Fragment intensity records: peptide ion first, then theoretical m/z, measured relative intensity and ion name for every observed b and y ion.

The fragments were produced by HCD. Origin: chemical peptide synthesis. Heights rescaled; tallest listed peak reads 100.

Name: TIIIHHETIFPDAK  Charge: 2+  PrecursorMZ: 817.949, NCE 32
147.113	25	y(1)
215.139	81	b(2)
218.150	85	y(2)
328.223	58	b(3)
333.177	13	y(3)
422.737	2	b(7)++
430.230	100	y(4)
441.307	10	b(4)
473.261	9	b(8)++
529.269	12	y(9)++
577.298	35	y(5)
578.366	25	b(5)
597.799	31	y(10)++
603.338	4	b(10)++
654.341	10	y(11)++
690.382	6	y(6)
710.883	13	y(12)++
715.425	15	b(6)
791.430	15	y(7)
844.468	21	b(7)
920.472	21	y(8)
945.515	19	b(8)
1057.531	43	y(9)
1194.590	26	y(10)
1205.668	24	b(10)
1307.674	8	y(11)
1417.747	8	b(12)
1420.758	4	y(12)

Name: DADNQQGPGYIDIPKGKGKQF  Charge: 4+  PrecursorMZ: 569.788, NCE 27
166.086	8	y(1)
187.071	33	b(2)
294.145	5	y(2)
302.098	10	b(3)
332.692	1	y(6)++
410.912	7	y(11)+++
416.141	11	b(4)
445.266	24	y(8)++
465.266	4	y(12)+++
479.261	3	y(4)
501.808	19	y(9)++
516.624	100	y(14)+++
535.631	33	y(15)+++
544.200	25	b(5)
559.322	54	y(10)++
578.318	3	y(16)+++
607.356	3	y(5)
615.864	59	y(11)++
621.004	5	y(17)+++
659.018	3	y(18)+++
664.378	5	y(6)
672.258	5	b(6)
697.396	25	y(12)++
704.355	1	b(20)+++
725.906	54	y(13)++
729.280	12	b(7)
774.433	96	y(14)++
792.473	2	y(7)
802.943	77	y(15)++
866.973	8	y(16)++
883.354	3	b(9)
889.525	18	y(8)
931.002	1	y(17)++
1002.609	3	y(9)
1046.417	2	b(10)
1117.636	4	y(10)

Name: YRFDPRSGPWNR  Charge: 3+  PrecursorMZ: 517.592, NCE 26
175.119	1	y(1)
320.172	1	b(2)
418.214	1	b(6)++
436.728	1	y(7)++
467.240	1	b(3)
485.254	100	y(8)++
490.241	1	b(8)++
572.294	1	y(4)
582.267	43	b(4)
616.302	1	y(10)++
629.315	1	y(5)
631.807	1	b(10)++
688.828	1	b(11)++
716.347	1	y(6)

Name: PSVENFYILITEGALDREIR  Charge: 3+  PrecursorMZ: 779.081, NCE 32
175.119	15	y(1)
185.092	40	b(2)
284.160	16	b(3)
287.177	14	y(4)++
288.203	29	y(2)
413.203	24	b(4)
465.262	10	y(8)++
527.246	6	b(5)
529.783	4	y(9)++
573.347	14	y(4)
580.307	10	y(10)++
636.849	10	y(11)++
674.314	4	b(6)
693.391	28	y(12)++
749.933	33	y(13)++
831.465	85	y(14)++
837.378	3	b(7)
904.999	51	y(15)++
929.516	7	y(8)
950.462	3	b(8)
962.020	75	y(16)++
1024.520	5	b(18)++
1026.542	100	y(17)++
1058.559	3	y(9)
1076.076	74	y(18)++
1119.592	95	y(19)++

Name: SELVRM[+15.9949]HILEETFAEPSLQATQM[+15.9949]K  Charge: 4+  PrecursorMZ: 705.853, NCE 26
147.113	5	y(1)
294.148	5	y(2)
330.166	3	b(3)
510.263	58	y(9)++
523.254	11	y(4)
594.292	19	y(5)
612.824	5	b(10)++
677.345	15	b(11)++
722.350	21	y(6)
727.869	22	b(12)++
801.403	18	b(13)++
835.434	5	y(7)
836.922	47	b(14)++
869.430	11	b(7)
901.443	100	b(15)++
922.466	10	y(8)
993.485	12	b(17)++
1019.519	23	y(9)

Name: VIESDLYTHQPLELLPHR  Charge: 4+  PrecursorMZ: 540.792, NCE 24
175.119	4	y(1)
205.119	19	y(3)++
213.160	63	b(2)
261.661	3	y(4)++
312.178	2	y(2)
318.203	5	y(5)++
342.202	7	b(3)
382.724	2	y(6)++
409.231	100	y(3)
413.903	1	y(10)+++
429.234	1	b(4)
447.586	1	y(11)+++
487.793	7	y(8)++
501.940	3	y(12)+++
522.315	13	y(4)
539.635	5	y(13)+++
544.261	3	b(5)
551.822	3	y(9)++
577.977	3	y(14)+++
593.791	6	b(10)++
606.988	20	y(15)+++
620.352	4	y(10)++
635.399	13	y(5)
642.317	2	b(11)++
650.002	95	y(16)+++
670.875	7	y(11)++
687.697	18	y(17)+++
698.859	5	b(12)++
752.407	12	y(12)++
763.380	18	b(13)++
764.441	13	y(6)
808.949	3	y(13)++
819.922	3	b(14)++
866.462	5	y(14)++
877.525	1	y(7)
909.979	6	y(15)++
1186.574	1	b(10)

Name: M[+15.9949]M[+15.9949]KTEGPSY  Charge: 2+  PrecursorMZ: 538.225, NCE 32
182.081	100	y(1)
269.113	14	y(2)
295.078	16	b(2)
366.166	27	y(3)
404.172	11	b(7)++
423.187	18	y(4)
447.688	19	b(8)++
524.221	6	b(4)
653.263	16	b(5)
653.278	16	y(6)
710.285	39	b(6)
781.373	28	y(7)
928.408	8	y(8)

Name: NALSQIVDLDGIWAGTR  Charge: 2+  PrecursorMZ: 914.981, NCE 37
175.119	17	y(1)
186.087	42	b(2)
276.167	3	y(2)
299.171	49	b(3)
333.188	10	y(3)
386.203	9	b(4)
404.225	13	y(4)
514.262	9	b(5)
590.305	24	y(5)
627.346	5	b(6)
703.389	5	y(6)
760.410	100	y(7)
875.437	24	y(8)
988.521	44	y(9)
1103.548	47	y(10)
1202.616	67	y(11)
1315.700	27	y(12)
1443.759	7	y(13)
1530.791	26	y(14)

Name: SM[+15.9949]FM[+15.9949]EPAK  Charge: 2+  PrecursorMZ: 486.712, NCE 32
147.113	21	y(1)
218.150	9	y(2)
235.075	27	b(2)
315.203	60	y(3)
369.678	4	y(6)++
382.143	7	b(3)
443.196	6	y(7)++
444.245	15	y(4)
529.179	2	b(4)
591.281	26	y(5)
658.221	2	b(5)
738.349	100	y(6)
885.384	2	y(7)

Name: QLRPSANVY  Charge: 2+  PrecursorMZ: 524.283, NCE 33
182.081	30	y(1)
242.150	1	b(2)
281.150	7	y(2)
327.190	1	b(6)++
384.212	10	b(7)++
398.251	5	b(3)
433.746	4	b(8)++
466.230	1	y(4)
582.336	2	b(5)
650.314	1	y(6)
653.373	15	b(6)
767.416	100	b(7)
806.416	3	y(7)
866.484	18	b(8)